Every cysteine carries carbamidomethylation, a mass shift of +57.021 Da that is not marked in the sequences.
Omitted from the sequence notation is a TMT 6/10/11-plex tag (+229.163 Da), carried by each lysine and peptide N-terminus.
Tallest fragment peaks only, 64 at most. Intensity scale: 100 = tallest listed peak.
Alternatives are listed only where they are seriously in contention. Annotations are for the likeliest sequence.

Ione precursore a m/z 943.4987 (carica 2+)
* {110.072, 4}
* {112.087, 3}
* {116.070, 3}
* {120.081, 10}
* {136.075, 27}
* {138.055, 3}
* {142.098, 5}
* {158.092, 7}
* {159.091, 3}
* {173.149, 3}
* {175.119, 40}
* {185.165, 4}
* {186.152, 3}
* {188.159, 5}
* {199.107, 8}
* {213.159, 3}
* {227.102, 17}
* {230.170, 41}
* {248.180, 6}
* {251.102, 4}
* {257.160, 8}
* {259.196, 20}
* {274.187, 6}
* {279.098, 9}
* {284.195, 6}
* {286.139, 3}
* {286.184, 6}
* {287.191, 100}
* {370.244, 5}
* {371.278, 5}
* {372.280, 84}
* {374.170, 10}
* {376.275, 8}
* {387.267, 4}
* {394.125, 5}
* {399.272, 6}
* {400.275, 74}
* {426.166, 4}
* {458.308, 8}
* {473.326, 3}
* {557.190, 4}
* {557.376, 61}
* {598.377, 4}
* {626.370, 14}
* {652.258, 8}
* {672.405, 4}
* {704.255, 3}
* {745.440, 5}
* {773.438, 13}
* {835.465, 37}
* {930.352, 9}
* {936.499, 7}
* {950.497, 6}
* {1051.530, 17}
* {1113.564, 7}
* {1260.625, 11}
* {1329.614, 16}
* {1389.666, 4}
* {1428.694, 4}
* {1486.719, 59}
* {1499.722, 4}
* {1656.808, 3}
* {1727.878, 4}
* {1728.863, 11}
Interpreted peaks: [(175.119, "y1 +R"), (274.187, "y2 +V"), (387.267, "y3 +L"), (458.308, "y4 +A"), (557.376, "y5 +V"), (672.405, "y6 +D"), (835.465, "y7 +Y"), (950.497, "y8 +D"), (1113.564, "y9 +Y"), (1260.625, "y10 +F"), (1389.666, "y11 +E"), (1486.719, "y12 +P"), (287.191, "b1 +G"), (400.275, "b2 +I"), (626.370, "b4 +PE"), (773.438, "b5 +F"), (936.499, "b6 +Y"), (1051.530, "b7 +D"), (1329.614, "b9 +YD"), (1428.694, "b10 +V"), (1499.722, "b11 +A"), (158.092, "y1-NH3"), (257.160, "y2-NH3"), (370.244, "y3-NH3"), (259.196, "a1"), (372.280, "a2"), (598.377, "a4"), (745.440, "a5"), (185.165, "int(LV-CO)"), (199.107, "int(PE-CO)"), (213.159, "int(LV)"), (227.102, "int(PE)"), (251.102, "int(YD-CO)"), (279.098, "int(YD)"), (284.195, "int(VAL)"), (286.139, "int(DVA)"), (374.170, "int(PEF)"), (394.125, "int(DYD)"), (426.166, "int(FYD)"), (557.190, "int(YDYD)"), (652.258, "int(PEFYD)"), (112.087, "immonium R-NH3"), (120.081, "immonium F"), (136.075, "immonium Y"), (230.170, "whole tag")]
Proposed peptides:
#1 GIPEFYDYDVALVR - 99%
Chemical formula: C86[13C]4H133N18[15N]O25
Theoretical neutral mass: 1884.9825 Da
Backbone bonds with an ion: 13 of 13
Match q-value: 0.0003
Taxon: Bos taurus
Residues the ladder does not order: none

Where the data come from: Species sampled: Bos taurus. Recorded for this sample: strain: Holstein; material: blood plasma. enzyme=trypsin. Instrument = Q Exactive Plus.